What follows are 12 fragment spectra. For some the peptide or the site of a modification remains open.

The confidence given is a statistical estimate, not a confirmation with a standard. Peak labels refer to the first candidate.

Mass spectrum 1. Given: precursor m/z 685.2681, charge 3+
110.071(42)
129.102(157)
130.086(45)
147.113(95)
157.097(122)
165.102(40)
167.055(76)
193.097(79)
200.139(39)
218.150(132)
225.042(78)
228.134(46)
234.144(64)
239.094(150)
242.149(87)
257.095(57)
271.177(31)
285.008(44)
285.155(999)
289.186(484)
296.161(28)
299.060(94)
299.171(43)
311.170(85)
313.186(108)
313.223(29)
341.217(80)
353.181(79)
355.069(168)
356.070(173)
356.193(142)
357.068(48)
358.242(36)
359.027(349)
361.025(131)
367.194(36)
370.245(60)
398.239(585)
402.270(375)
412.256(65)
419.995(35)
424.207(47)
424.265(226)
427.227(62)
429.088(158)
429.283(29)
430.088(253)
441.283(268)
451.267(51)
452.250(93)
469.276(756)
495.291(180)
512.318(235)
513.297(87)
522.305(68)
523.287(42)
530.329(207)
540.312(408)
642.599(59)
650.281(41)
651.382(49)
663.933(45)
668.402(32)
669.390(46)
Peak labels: no assignments
Likeliest peptide: no peptide assigned

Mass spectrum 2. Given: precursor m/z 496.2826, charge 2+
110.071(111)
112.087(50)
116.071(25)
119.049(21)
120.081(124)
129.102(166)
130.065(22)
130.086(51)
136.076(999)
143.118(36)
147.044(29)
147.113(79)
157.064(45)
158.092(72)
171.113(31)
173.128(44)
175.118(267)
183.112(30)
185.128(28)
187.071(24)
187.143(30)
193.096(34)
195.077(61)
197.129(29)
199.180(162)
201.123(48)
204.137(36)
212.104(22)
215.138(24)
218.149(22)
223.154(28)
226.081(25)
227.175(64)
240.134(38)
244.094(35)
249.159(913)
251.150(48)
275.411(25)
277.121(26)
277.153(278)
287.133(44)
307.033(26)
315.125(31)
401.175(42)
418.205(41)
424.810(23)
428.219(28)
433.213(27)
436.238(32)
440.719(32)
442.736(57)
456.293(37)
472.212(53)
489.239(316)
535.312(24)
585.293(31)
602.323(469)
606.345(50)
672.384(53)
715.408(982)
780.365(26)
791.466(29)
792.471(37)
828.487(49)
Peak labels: 112.087 = Imm-R-NH3 | 136.076 = Imm-Y | 158.092 = y1-NH3+ | 175.118 = y1+ | 185.128 = int(IA) | 199.180 = int(II-CO) | 227.175 = int(II) | 249.159 = a2+ | 277.153 = b2+ | 287.133 = y2-NH3+ | 401.175 = y3-NH3+ | 418.205 = y3+ | 472.212 = y4-NH3+ | 489.239 = y4+ | 585.293 = y5-NH3+ | 602.323 = y5+ | 715.408 = y6+ | 828.487 = y7+
Likeliest peptide: YIIIANER 98%

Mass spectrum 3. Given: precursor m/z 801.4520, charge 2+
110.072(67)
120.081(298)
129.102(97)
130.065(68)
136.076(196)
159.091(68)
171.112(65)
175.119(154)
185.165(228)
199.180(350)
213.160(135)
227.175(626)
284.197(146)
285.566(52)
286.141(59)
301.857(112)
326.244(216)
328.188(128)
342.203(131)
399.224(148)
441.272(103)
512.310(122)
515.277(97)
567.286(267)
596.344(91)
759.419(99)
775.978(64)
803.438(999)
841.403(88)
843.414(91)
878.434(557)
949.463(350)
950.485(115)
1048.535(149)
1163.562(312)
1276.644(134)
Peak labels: 136.076 = Imm-Y | 171.112 = int(VA) | 175.119 = y1+ | 185.165 = int(IV-CO) | 199.180 = a2+ | 213.160 = int(IV) | 227.175 = b2+ | 286.141 = int(DVA) | 326.244 = b3+ | 328.188 = int(VID) | 399.224 = int(IDVA) | 441.272 = int(IVID) | 567.286 = y4+ | 878.434 = y7+ | 949.463 = y8+ | 1048.535 = y9+ | 1163.562 = y10+ | 1276.644 = y11+
Likeliest peptide: LIVIDVAPVDYQTR 99%

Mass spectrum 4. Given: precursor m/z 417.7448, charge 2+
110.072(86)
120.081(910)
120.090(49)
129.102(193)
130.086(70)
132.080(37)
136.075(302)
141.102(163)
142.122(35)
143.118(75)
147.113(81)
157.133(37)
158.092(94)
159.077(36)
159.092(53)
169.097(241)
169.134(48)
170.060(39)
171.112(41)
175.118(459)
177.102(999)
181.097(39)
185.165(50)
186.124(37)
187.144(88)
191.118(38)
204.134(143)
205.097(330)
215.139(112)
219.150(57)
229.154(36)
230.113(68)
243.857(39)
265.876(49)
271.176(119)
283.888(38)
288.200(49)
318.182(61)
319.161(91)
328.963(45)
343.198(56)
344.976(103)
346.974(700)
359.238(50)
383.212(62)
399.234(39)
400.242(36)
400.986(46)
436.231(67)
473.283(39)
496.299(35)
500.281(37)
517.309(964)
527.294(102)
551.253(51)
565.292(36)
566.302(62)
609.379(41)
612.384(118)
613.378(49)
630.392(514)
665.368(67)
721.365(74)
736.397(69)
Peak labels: 120.081 = Imm-F | 158.092 = y1-NH3+ | 159.077 = int(TG) | 175.118 = y1+ | 177.102 = a2+ | 187.144 = int(LT-CO) | 205.097 = b2+ | 215.139 = int(LT) | 230.113 = int(TGA) | 271.176 = y2-NH3+ | 288.200 = y2+ | 318.182 = b3+ | 343.198 = int(LTGA) | 359.238 = y3+ | 399.234 = y4-NH3+ | 500.281 = y5-NH3+ | 517.309 = y5+ | 612.384 = y6-H2O+ | 630.392 = y6+
Likeliest peptide: GFLTGAIR 75% / none of these 25%

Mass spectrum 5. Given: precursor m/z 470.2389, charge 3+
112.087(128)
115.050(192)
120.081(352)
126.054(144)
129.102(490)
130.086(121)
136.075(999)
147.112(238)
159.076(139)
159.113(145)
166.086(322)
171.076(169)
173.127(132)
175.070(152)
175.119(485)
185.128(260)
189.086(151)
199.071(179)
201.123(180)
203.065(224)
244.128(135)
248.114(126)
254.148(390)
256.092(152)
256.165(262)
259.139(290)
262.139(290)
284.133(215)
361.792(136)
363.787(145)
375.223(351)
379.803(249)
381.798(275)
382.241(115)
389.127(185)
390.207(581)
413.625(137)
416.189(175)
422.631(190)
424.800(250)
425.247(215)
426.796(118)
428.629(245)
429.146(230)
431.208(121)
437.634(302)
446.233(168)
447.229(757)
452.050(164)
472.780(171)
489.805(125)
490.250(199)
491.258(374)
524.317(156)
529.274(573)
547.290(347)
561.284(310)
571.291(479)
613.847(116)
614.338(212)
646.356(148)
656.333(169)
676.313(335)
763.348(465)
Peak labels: 129.102 = y1-H2O+ | 130.086 = y1-NH3+ | 147.112 = y1+ | 244.128 = y2-H2O+ | 262.139 = y2+ | 375.223 = y3+ | 382.241 = b4-CH4SO+ | 389.127 = int(SDAD) | 490.250 = y4+ | 529.274 = b5-H2O+ | 547.290 = b5+ | 561.284 = y5+ | 646.356 = b6+ | 676.313 = y6+ | 763.348 = y7+
Likeliest peptide: KM[+15.9949]GITVSDADLDK 99%

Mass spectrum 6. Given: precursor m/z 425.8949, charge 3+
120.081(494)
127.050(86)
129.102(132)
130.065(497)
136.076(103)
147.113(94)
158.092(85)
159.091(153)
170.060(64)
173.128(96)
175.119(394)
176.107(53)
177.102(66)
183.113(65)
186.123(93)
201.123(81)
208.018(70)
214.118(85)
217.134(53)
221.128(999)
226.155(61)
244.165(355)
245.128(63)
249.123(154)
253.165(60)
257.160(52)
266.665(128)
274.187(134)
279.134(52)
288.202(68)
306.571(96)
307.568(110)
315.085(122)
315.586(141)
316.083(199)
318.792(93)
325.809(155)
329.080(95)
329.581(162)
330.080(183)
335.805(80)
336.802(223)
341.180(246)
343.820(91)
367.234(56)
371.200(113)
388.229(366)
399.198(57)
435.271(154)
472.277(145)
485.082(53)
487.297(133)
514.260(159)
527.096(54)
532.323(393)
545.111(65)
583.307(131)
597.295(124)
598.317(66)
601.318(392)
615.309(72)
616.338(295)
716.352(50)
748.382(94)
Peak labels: 120.081 = Imm-F | 158.092 = y1-NH3+ | 175.119 = y1+ | 249.123 = b4-NH3++ | 253.165 = b2-NH3+ | 266.665 = y4++ | 288.202 = y2+ | 435.271 = y3+ | 514.260 = b4+ | 532.323 = y4+ | 597.295 = b5-H2O+ | 615.309 = b5+
Likeliest peptide: LREDTEPFLR 98%

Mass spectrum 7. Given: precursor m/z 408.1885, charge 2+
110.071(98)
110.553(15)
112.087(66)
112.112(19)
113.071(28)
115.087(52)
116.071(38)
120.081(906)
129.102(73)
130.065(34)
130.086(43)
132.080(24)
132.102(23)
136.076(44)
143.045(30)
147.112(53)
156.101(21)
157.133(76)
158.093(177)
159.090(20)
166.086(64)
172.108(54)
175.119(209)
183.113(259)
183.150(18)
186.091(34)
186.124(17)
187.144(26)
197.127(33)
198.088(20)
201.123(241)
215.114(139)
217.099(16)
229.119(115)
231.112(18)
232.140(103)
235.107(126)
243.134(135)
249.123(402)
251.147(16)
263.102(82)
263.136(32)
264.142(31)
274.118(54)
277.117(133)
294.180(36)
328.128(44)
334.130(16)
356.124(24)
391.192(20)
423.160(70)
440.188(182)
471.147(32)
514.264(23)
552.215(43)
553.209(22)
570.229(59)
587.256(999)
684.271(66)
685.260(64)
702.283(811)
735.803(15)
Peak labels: no assignments
Likeliest peptide: unidentified

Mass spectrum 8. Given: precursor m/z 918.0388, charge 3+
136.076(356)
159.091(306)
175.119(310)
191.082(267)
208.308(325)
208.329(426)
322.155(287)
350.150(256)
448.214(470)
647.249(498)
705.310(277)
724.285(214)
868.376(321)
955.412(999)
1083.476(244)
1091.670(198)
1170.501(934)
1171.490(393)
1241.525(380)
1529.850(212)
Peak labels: 136.076 = Imm-Y | 159.091 = Imm-W | 175.119 = y1+ | 322.155 = a2+ | 350.150 = b2+ | 448.214 = y4+ | 647.249 = b10++ | 705.310 = y6+ | 868.376 = y7+ | 955.412 = y8+ | 1083.476 = y9+ | 1170.501 = y10+ | 1241.525 = y11+
Likeliest peptide: YWQSHENSNM[+15.9949]M[+15.9949]AASQSYQEASDR 90%

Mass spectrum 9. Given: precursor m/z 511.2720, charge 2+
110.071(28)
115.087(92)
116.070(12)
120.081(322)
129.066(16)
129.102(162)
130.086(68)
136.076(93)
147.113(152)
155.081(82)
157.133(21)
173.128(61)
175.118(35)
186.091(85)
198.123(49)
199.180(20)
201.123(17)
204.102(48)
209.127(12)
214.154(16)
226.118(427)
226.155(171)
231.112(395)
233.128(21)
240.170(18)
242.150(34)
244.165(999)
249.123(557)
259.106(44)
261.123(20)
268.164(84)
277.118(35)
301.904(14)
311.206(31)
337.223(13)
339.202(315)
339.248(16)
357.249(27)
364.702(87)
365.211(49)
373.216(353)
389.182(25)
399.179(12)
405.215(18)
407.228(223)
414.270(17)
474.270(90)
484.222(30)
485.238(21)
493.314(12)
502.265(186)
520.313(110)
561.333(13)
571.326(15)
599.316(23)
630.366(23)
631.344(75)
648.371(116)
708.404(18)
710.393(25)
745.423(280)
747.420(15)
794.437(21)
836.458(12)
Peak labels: 120.081 = Imm-F | 129.102 = y1-H2O+ | 130.086 = y1-NH3+ | 136.076 = Imm-Y | 147.113 = y1+ | 198.123 = int(PQ-CO) | 214.154 = int(QI-CO) | 226.118 = int(PQ) | 226.155 = y2-H2O+ | 233.128 = int(YP-CO) | 242.150 = int(QI) | 244.165 = y2+ | 249.123 = a2+ | 259.106 = b2-H2O+ | 261.123 = int(YP) | 277.118 = b2+ | 339.202 = int(PQI) | 364.702 = y6-NH3++ | 373.216 = y6++ | 405.215 = int(QIY) | 407.228 = y3+ | 484.222 = b4-H2O+ | 502.265 = precursor-H2O++ | 520.313 = y4+ | 599.316 = int(PQIYP) | 631.344 = y5-NH3+ | 648.371 = y5+ | 745.423 = y6+
Likeliest peptide: EFPQIYPK 98%

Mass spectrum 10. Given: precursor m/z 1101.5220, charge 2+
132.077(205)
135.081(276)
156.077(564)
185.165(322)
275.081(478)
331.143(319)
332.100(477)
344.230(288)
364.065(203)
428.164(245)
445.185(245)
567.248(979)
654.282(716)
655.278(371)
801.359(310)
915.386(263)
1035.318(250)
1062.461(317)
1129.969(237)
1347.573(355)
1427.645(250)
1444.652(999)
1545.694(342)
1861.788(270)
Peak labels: 156.077 = y1+ | 185.165 = a2+ | 275.081 = int(NC[+57.0215]) | 331.143 = int(C[+57.0215]GI) | 332.100 = int(NC[+57.0215]G) | 445.185 = int(LNC[+57.0215]G) | 567.248 = y5+ | 654.282 = y6+ | 801.359 = y7+ | 915.386 = y8+ | 1062.461 = y9+ | 1347.573 = y12+ | 1427.645 = y13-NH3+ | 1444.652 = y13+ | 1545.694 = y14+
Likeliest peptide: VLNC[+57.0215]GITPGEVFNFSPDAQH 90%

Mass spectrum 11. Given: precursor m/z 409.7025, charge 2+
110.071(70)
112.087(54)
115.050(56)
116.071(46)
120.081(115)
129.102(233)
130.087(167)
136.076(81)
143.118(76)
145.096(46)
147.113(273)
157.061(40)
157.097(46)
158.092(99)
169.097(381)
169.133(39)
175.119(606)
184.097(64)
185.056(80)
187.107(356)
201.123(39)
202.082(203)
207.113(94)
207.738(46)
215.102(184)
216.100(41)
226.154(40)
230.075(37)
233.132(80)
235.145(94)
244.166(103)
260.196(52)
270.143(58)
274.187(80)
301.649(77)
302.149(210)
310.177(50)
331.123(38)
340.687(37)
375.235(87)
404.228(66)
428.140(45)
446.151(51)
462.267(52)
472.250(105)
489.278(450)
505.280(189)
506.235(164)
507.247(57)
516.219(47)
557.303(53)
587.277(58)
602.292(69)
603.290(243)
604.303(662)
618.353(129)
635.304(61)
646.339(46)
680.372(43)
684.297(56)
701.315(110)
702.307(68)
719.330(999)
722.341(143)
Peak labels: 112.087 = Imm-R-NH3 | 158.092 = y1-NH3+ | 175.119 = y1+ | 187.107 = a2+ | 201.123 = int(TV) | 202.082 = int(DN-CO) | 215.102 = b2+ | 216.100 = int(NT) | 230.075 = int(DN) | 274.187 = y2+ | 331.123 = int(DNT) | 375.235 = y3+ | 446.151 = int(DDNT) | 472.250 = y4-NH3+ | 489.278 = y4+ | 587.277 = y5-NH3+ | 604.303 = y5+ | 701.315 = y6-H2O+ | 702.307 = y6-NH3+ | 719.330 = y6+
Likeliest peptide: VDDNTVR 99%

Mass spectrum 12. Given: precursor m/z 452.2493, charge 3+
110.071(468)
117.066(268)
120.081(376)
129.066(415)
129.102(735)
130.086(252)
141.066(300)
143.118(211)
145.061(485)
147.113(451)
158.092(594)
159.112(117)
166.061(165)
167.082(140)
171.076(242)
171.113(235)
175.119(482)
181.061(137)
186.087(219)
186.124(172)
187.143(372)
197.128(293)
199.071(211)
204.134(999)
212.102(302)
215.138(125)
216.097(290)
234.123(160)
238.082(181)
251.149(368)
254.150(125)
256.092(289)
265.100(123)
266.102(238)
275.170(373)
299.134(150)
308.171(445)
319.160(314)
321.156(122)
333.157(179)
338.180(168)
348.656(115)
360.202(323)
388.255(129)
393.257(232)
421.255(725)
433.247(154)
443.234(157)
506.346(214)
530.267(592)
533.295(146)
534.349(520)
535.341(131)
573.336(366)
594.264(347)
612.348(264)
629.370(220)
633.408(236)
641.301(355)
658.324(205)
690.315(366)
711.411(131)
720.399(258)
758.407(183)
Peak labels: 110.071 = Imm-H | 158.092 = y1-NH3+ | 175.119 = y1+ | 251.149 = b2+ | 308.171 = b3+ | 360.202 = y3+ | 393.257 = a4+ | 421.255 = b4+ | 443.234 = y4-CH4SO+ | 530.267 = y5-CH4SO+ | 594.264 = y5+ | 633.408 = b6+ | 658.324 = y6-CH4SO+
Likeliest peptide: IHGLLVQSM[+15.9949]ANR 90%

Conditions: The protease here was trypsin. Acquisition details: instrument Q Exactive, fragmentation HCD.